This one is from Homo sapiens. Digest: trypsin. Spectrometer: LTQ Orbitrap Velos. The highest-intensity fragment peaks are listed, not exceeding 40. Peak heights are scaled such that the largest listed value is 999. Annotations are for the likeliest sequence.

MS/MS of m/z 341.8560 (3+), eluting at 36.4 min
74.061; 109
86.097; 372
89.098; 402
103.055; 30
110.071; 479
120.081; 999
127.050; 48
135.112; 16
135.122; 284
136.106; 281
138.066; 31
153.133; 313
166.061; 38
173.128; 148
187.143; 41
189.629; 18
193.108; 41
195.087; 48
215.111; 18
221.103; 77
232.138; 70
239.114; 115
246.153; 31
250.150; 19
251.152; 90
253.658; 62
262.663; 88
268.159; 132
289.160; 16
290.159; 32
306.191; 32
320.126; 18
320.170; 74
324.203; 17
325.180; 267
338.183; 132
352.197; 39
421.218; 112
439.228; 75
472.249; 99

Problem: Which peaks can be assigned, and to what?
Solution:
y1 +K[Label:13C(6)]: 153.133
y2 +D: 268.159
y3 +G: 325.180
y4 +F: 472.249
b3 +SLH: 338.183
b4 +T: 439.228
y1-H2O: 135.122
y1-NH3: 136.106
y2-H2O: 250.150
b3-H2O: 320.170
b4-H2O: 421.218
a2: 173.128
int(HT-H2O): 221.103
int(HT): 239.114
int(LH): 251.152
int(FGD): 320.126
int(LHT): 352.197
imm(T): 74.061
imm(L/I): 86.097
imm(H): 110.071
imm(F): 120.081

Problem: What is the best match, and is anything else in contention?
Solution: SLHTLFGDK[Label:13C(6)] (secure)

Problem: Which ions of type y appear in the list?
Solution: y1, y2, y3 and y4.

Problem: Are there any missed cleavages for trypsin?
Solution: None present.

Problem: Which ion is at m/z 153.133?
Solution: m/z 153.133 is assigned as y1, that is, the last residue (K), charge 1+.